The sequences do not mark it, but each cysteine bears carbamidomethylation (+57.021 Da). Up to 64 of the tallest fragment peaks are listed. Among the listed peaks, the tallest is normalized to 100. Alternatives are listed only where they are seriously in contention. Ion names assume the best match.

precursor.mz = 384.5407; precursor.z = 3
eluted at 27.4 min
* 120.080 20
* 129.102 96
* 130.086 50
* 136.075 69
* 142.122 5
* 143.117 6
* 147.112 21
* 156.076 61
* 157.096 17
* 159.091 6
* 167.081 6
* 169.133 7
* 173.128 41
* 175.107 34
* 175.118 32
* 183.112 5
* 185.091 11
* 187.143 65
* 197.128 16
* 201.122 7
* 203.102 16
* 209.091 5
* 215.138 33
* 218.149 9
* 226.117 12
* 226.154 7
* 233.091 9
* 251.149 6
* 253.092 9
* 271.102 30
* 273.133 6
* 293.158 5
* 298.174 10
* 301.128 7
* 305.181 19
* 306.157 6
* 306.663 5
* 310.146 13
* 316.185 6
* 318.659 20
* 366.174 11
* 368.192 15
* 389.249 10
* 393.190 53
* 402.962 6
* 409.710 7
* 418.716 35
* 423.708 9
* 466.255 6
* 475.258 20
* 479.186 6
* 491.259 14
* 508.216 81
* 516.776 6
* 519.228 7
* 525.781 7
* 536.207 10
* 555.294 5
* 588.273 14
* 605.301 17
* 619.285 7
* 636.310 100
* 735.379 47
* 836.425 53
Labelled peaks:
175.118 → y1
306.157 → y2
393.190 → y3
508.216 → y4
636.310 → y5
318.659 → y5 2+
735.379 → y6
368.192 → y6 2+
836.425 → y7
418.716 → y7 2+
475.258 → y8 2+
525.781 → y9 2+
203.102 → b2
316.185 → b3
619.285 → y5-NH3
310.146 → y5-NH3 2+
409.710 → y7-H2O 2+
466.255 → y8-H2O 2+
516.776 → y9-H2O 2+
185.091 → b2-H2O
298.174 → b3-H2O
175.107 → a2
173.128 → internal TV-CO
183.112 → internal TV-H2O
187.143 → internal TL-CO
197.128 → internal TL-H2O
201.122 → internal TV
215.138 → internal TL
Leading candidate: TTLTVKDSMR (prob. 0.99)
Modified residues: none
Elemental formula: C47H86N14O17S
Mass error: -1.2 ppm
Bond coverage: 9 of 9
Protein match: Titin (TTN, Q8WZ42)
Residues: 29630-29639
Species: Homo sapiens
Order not fixed by the main ion series: none

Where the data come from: Sample species: Homo sapiens. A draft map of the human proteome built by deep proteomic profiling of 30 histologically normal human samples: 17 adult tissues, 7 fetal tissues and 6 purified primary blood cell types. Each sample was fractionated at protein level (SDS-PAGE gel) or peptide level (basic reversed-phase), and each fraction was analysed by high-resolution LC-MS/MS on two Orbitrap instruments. The sample: clinical group: histologically normal; time: fetal; material: heart; extract: basic reversed-phase peptide fractionation; method: basic reversed-phase fractionation, LTQ Orbitrap Elite; fraction: 29. The protein sample was treated with trypsin for digestion. Fragmentation was carried out by HCD.